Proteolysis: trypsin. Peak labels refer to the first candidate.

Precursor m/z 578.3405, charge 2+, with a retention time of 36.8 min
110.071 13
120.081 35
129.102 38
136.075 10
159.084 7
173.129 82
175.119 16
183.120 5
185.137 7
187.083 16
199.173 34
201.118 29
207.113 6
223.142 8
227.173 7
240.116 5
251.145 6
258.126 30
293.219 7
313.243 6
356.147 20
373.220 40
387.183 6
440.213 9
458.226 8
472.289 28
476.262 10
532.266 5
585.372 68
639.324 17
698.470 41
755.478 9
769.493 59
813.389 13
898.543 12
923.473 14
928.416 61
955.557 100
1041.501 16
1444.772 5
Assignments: 175.119 -> y_1, 373.220 -> y_3, 472.289 -> y_4, 585.372 -> y_5, 769.493 -> y_7, 898.543 -> y_8, 955.557 -> y_9, 387.183 -> b_4, 458.226 -> b_5, 440.213 -> b_5-H2O, 173.129 -> a_2, 227.173 -> IL internal
Plausible peptides: {"SLGEAILVPTR": 0.99}
Modified residues: none
Chemical formula: C51H90N14O16
Monoisotopic mass: 1154.6659 Da
Mass error: +0.5 ppm
Cleavages seen: 8 of 10
Observed mass: 1154.666 Da